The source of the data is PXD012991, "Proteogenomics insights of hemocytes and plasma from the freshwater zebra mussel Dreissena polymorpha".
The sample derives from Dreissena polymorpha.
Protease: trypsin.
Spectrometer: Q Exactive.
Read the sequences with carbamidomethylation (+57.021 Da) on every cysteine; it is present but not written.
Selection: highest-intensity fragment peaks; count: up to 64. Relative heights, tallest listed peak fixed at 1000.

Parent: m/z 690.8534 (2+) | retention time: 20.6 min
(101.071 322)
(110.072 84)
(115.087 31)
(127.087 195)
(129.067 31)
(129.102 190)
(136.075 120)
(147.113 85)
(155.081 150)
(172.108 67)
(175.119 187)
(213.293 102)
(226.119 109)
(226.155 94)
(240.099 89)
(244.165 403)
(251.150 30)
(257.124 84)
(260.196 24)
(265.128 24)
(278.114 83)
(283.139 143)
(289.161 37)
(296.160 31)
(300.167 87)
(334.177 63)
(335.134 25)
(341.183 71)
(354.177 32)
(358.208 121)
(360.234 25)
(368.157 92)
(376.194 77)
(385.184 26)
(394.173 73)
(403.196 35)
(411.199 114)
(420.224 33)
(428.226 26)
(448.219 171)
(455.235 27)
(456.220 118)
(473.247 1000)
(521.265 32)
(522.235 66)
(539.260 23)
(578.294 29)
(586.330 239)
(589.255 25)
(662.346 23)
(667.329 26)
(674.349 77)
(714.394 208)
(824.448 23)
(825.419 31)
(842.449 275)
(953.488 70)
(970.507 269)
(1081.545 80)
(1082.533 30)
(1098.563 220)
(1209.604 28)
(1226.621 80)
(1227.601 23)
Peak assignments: 175.119 [y1 +R] | 289.161 [y2 +N] | 376.194 [y3 +S] | 473.247 [y4 +P] | 586.330 [y5 +L] | 714.394 [y6 +Q] | 842.449 [y7 +Q] | 970.507 [y8 +Q] | 1098.563 [y9 +Q] | 1226.621 [y10 +Q] | 662.346 [y11^2 +P] | 155.081 [b2 +GP] | 283.139 [b3 +Q] | 411.199 [b4 +Q] | 539.260 [b5 +Q] | 455.235 [y4-18] | 456.220 [y4-17] | 824.448 [y7-18] | 825.419 [y7-17] | 953.488 [y8-17] | 1081.545 [y9-17] | 1209.604 [y10-17] | 265.128 [b3-18] | 394.173 [b4-17] | 522.235 [b5-17] | 127.087 [a2] | 226.119 [PQ internal] | 257.124 [QQ internal] | 354.177 [PQQ internal] | 385.184 [QQQ internal] | 101.071 [imm Q]
Putative IDs:
#1 GPQQQQQLPSNR [0.99]
Modifications: none
Monoisotopic mass: 1379.6906 Da
Error: +1.2 ppm
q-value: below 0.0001
Source protein: Protein transport protein SEC23 (DPMN_096295, A0A9D4L8G5)
Residues: 219-230
Protein's organism: Dreissena polymorpha